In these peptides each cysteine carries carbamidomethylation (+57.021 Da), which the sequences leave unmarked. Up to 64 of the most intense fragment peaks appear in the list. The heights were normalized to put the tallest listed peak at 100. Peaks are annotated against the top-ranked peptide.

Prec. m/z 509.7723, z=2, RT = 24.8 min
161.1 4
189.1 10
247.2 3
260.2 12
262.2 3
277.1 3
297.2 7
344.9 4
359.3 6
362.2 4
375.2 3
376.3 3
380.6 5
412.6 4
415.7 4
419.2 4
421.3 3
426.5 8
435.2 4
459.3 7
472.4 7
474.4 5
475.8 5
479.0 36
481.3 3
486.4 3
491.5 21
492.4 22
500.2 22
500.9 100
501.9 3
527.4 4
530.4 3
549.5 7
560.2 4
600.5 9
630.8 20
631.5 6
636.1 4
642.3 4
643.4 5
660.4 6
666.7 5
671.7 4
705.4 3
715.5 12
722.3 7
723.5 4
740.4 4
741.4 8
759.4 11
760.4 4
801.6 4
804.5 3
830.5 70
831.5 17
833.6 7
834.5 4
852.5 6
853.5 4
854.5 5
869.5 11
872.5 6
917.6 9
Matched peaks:
| m/z | ion |
|---|---|
| 260.2 | y2 |
| 359.3 | y3 |
| 472.4 | y4 |
| 600.5 | y5 |
| 715.5 | y6 |
| 830.5 | y7 |
| 917.6 | y8 |
| 189.1 | b2 |
| 419.2 | b4 |
| 660.4 | b6 |
| 759.4 | b7 |
| 872.5 | b8 |
| 642.3 | b6-H2O |
| 643.4 | b6-NH3 |
| 741.4 | b7-H2O |
| 854.5 | b8-H2O |
| 161.1 | a2 |
| 500.9 | prec-H2O²⁺ |
| 760.4 | b7 13C |
| 831.5 | y7 13C |
Candidate: TSDDQLVLK (almost certain, 99%)
Mods: none
Error: -4.1 ppm
Matched intensity: 51%
Bond coverage: 8 of 8
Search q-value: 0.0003
From protein: Uncharacterized lipoprotein YcdA (ycdA, O34538)
Protein's organism: Bacillus subtilis
Cleavage: one end was not made by the enzyme

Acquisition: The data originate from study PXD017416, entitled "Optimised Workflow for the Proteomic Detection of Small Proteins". The sample analysed here came from Bacillus subtilis subsp. subtilis str. 168. Experimental condition: strain: 168 trp+; material: cells (intracellular proteins); extract: Arg-C digest; method: LTQ Orbitrap Elite, CID. Fragmentation type: CID. Fragments were measured at unit resolution, so match them within 0.5 m/z.